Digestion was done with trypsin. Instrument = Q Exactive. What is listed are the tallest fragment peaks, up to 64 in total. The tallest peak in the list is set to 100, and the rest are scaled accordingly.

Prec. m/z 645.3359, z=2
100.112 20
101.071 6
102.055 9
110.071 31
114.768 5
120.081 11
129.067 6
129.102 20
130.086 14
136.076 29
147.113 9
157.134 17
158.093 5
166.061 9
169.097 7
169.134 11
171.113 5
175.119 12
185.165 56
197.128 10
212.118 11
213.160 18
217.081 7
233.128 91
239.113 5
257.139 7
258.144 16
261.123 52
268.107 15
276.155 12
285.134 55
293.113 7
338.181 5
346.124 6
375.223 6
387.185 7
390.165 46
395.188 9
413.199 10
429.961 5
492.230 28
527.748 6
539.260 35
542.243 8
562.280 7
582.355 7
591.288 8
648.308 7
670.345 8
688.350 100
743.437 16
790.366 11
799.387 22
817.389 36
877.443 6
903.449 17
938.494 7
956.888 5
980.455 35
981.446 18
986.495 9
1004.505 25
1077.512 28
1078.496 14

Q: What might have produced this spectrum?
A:
#1 IVPYEPVSEEK 0.99

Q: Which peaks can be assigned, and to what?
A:
ion	m/z
imm. E	102.055
y1-H2O	129.102
y1-NH3	130.086
imm. Y	136.076
y1	147.113
int VP-CO	169.134
a2	185.165
int VP	197.128
b2	213.160
int SE	217.081
int PY-CO	233.128
y2-H2O	258.144
int PY	261.123
y2	276.155
int YE	293.113
int SEE	346.124
y3-H2O	387.185
int PYE	390.165
y4	492.230
y9 2+	539.260
int PVSEE	542.243
y6-H2O	670.345
y6	688.350
y7-H2O	799.387
y7	817.389
y8	980.455
y9	1077.512

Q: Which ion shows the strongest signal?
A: m/z 688.350 is due to y6, that is, the last 6 residues (PVSEEK), charge 1+.

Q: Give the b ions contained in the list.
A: b2.